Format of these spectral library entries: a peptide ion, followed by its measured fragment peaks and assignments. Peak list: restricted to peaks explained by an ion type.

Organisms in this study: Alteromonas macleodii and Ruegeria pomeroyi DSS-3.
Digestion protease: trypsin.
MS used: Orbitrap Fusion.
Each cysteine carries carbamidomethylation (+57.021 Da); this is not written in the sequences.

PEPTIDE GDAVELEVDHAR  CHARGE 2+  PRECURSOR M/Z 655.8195
(158.09, 0.06) "y1-NH3"
(171.11, 0.13) "AV internal"
(173.06, 0.16) "b2"
(175.12, 0.22) "y1"
(187.07, 0.04) "DA internal"
(201.12, 0.11) "VE-CO internal"
(215.14, 0.09) "EL-CO internal"
(216.10, 0.14) "a3"
(226.08, 0.05) "b3-H2O"
(229.12, 0.11) "VE internal"
(243.13, 0.06) "EL internal"
(244.09, 1.00) "b3"
(246.16, 0.13) "y2"
(286.14, 0.10) "DAV internal"
(300.15, 0.07) "AVE internal"
(315.17, 0.21) "a4"
(343.16, 0.16) "b4"
(366.19, 0.05) "y3-NH3"
(383.21, 0.79) "y3"
(420.22, 0.06) "y7++"
(444.21, 0.06) "a5"
(472.21, 0.07) "b5"
(475.74, 0.09) "y8-H2O++"
(481.21, 0.04) "y4-NH3"
(484.74, 0.05) "y8++"
(498.24, 0.24) "y4"
(597.31, 0.38) "y5"
(708.34, 0.07) "y6-H2O"
(709.33, 0.05) "y6-NH3"
(726.35, 0.58) "y6"
(822.41, 0.04) "y7-NH3"
(839.44, 0.67) "y7"
(950.47, 0.19) "y8-H2O"
(968.48, 0.92) "y8"
(1067.55, 0.12) "y9"
Probability correct: 99%